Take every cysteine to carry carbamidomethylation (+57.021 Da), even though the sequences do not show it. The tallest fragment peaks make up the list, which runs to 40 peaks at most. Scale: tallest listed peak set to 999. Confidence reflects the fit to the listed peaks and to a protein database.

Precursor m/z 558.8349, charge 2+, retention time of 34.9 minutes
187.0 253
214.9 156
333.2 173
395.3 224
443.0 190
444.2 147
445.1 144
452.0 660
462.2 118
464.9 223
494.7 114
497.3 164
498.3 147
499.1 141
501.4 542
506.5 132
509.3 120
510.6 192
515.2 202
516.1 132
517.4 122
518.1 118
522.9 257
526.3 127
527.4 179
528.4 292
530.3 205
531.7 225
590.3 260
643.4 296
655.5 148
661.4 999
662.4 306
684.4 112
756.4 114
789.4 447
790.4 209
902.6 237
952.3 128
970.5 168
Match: DVLKAKESVK (prob. 99%)
Formula: C49H89N13O16
Monoisotopic mass: 1115.6550 Da
Error: +0.2 ppm
Explained intensity: 57%
Backbone bonds with an ion: 8 of 9
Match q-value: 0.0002
Protein's organism: Schizosaccharomyces pombe
Peak assignments:
m/z 333.2: y(3)
m/z 395.3: y(7)++
m/z 452.0: y(8)++
m/z 462.2: y(4)
m/z 501.4: y(9)++
m/z 509.3: b(5)-H2O
m/z 527.4: b(5)
m/z 590.3: y(5)
m/z 643.4: y(6)-H2O
m/z 655.5: b(6)
m/z 661.4: y(6)
m/z 662.4: y(6) isotope
m/z 756.4: a(7)
m/z 789.4: y(7)
m/z 790.4: y(7) isotope
m/z 902.6: y(8)
m/z 970.5: b(9)

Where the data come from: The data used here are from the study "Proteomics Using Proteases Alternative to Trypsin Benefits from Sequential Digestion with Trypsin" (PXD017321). The biological source of the sample is Schizosaccharomyces pombe OY26. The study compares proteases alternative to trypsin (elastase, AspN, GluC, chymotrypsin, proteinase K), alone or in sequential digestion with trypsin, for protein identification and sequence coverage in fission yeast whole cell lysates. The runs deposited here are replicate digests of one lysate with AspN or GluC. Sample conditions: strain: oy26; material: whole cell lysate; extract: in-gel digest with AspN. Protein cleavage by Asp-N. MS instrument: LTQ Orbitrap Elite | fragmentation: CID. Fragment m/z values are accurate only to about 0.5.